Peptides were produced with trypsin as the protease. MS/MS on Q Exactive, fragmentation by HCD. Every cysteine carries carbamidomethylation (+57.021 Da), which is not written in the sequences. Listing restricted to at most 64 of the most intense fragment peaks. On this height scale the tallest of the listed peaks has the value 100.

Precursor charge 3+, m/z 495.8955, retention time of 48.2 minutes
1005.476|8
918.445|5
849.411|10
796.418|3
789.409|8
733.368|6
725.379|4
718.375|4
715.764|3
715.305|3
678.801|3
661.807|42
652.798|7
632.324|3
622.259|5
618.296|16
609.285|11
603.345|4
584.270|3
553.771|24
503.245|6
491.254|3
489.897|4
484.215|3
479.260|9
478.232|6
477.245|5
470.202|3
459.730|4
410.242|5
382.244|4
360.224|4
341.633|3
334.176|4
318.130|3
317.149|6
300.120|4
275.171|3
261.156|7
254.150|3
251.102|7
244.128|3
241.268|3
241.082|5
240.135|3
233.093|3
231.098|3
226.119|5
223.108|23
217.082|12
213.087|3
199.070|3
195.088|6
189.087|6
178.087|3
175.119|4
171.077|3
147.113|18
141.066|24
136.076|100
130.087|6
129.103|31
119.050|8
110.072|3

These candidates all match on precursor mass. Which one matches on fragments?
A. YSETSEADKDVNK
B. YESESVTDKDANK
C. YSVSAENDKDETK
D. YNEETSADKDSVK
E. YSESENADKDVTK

YSETSEADKDVNK, listed as A.

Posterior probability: 99%
Fragment matches: 147.113 [y1+] | 261.156 [y2+] | 360.224 [y3+] | 603.345 [y5+] | 718.375 [y6+] | 789.409 [y7+] | 918.445 [y8+] | 459.730 [y8++] | 1005.476 [y9+] | 503.245 [y9++] | 553.771 [y10++] | 618.296 [y11++] | 661.807 [y12++] | 251.102 [b2+] | 129.103 [y1-H2O+] | 130.087 [y1-NH3+] | 244.128 [y2-NH3+] | 609.285 [y11-H2O++] | 652.798 [y12-H2O++] | 233.093 [b2-H2O+] | 223.108 [a2+] | 489.897 [prec-H2O+++] | 171.077 [internal TS-H2O] | 189.087 [internal TS] | 199.070 [internal SE-H2O] | 213.087 [internal ET-H2O] | 217.082 [internal SE] | 231.098 [internal ET] | 300.120 [internal SET-H2O] | 318.130 [internal SET] | 136.076 [Imm-Y]